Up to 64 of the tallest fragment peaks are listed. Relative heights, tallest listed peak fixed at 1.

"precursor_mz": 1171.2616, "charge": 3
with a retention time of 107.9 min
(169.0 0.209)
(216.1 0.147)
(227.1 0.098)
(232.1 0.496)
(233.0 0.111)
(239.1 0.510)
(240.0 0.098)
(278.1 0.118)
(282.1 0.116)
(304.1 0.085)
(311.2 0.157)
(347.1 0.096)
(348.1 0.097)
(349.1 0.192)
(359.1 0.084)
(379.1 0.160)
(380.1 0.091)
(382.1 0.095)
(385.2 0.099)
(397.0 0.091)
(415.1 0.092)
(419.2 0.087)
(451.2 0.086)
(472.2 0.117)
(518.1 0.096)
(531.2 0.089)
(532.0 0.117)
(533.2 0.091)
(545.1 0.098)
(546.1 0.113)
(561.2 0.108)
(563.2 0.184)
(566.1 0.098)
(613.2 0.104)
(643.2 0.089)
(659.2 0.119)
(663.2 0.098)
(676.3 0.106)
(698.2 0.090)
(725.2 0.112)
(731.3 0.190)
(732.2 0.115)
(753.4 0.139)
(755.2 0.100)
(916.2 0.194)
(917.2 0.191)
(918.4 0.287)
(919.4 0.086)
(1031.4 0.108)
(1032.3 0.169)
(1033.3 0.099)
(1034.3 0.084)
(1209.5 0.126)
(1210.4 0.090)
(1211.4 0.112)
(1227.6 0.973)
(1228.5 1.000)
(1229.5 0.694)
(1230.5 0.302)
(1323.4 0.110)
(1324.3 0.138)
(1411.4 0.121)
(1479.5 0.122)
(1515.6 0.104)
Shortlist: {"LLTNYAPPSPTC[Carbamidomethyl]IYYQDSSIPVNSVSIIADGR": "90%"}
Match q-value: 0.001
Stretches of unproven order: T3-A6, P7-I20, P21-V22, N23-V25, S26-I27, I28-A29, G31-R32
Peak assignments: y12 = 1227.6, y2 = 232.1, y7 = 731.3, y12-H2O = 1209.5, b6-NH3 = 659.2, y7 iso1 = 732.2, y10 = 1031.4, b6 = 676.3, b7-H2O = 755.2, b2 = 227.1, y3 = 347.1, y12-H2O iso1 = 1210.4, y5 = 531.2

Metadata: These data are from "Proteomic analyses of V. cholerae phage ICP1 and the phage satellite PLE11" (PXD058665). Organisms in this study: Vibrio cholerae O1 biovar El Tor str. N16961 and Vibrio phage ICP1_2006_E. The peptides come from proteins digested with trypsin. Instrument = Orbitrap Fusion Lumos; fragmentation = HCD. The fragment scans are low resolution (about ±0.5 m/z).